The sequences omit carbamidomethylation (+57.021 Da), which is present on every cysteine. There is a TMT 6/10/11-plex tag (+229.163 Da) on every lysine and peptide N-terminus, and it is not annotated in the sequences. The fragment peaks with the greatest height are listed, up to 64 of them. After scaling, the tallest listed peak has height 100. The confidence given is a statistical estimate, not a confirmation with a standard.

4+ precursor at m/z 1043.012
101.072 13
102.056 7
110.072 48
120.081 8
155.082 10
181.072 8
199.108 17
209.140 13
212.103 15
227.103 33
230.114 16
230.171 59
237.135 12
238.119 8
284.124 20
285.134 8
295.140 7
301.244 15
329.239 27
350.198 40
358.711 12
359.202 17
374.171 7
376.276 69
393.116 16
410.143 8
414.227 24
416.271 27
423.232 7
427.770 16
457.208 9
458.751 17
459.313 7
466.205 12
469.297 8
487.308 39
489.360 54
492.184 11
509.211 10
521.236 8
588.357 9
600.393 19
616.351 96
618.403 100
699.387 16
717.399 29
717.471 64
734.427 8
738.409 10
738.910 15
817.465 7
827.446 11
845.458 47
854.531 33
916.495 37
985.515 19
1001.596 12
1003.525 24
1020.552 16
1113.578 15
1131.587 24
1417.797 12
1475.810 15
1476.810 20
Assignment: VSAETQASQPEGPGTGPM(ox)EEGHEAAPEFTFHVEIK
ID confidence: good, 90%
PTMs: oxidation on M18
Molecular formula: C176[13C]8H280N44[15N]2O62S
Intensity explained: 82%
Bond coverage: 16 of 34
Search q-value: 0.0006
Observed mass: 4168.019 Da
Order not shown by the fragments: P10-A25, P26-T29
Annotation:
ion	m/z
y1 +K	376.276
y2 +I	489.360
y3 +E	618.403
y4 +V	717.471
y5 +H	854.531
y5^2	427.770
y6 +F	1001.596
y10	1475.810
y10^2	738.409
b1 +V	329.239
b2 +S	416.271
b3 +A	487.308
b4 +E	616.351
b5 +T	717.399
b6 +Q	845.458
b7 +A	916.495
b8 +S	1003.525
b9 +Q	1131.587
y3-18	600.393
b3-18	469.297
b5-18	699.387
b6-18	827.446
b8-18	985.515
b9-18	1113.578
a1	301.244
a3	459.313
a4	588.357
a6	817.465
GP internal	155.082
PE-28 internal	199.108
HV-28 internal	209.140
GPG internal	212.103
PE internal	227.103
TQ internal	230.114
HV internal	237.135
PEG internal	284.124
FH internal	285.134
PEF internal	374.171
imm. Q	101.072
imm. E	102.056
imm. H	110.072
imm. F	120.081
intact tag	230.171
y10^2 isotope	738.910
y10 isotope	1476.810

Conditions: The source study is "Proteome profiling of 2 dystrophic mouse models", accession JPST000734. Species sampled: Mus musculus. Sample details: strain: C57BL/6 background; material: tibialis anterior muscle; health: mixed: healthy and Duchenne muscular dystrophy models; time: 16 weeks of age; multiplexed genotypes: wild type, mdx, mdx52 (3 mice each); fraction: IEF fraction 38. Peptides were produced with trypsin as the protease. Tandem mass spectra were obtained on Q Exactive by means of HCD fragmentation.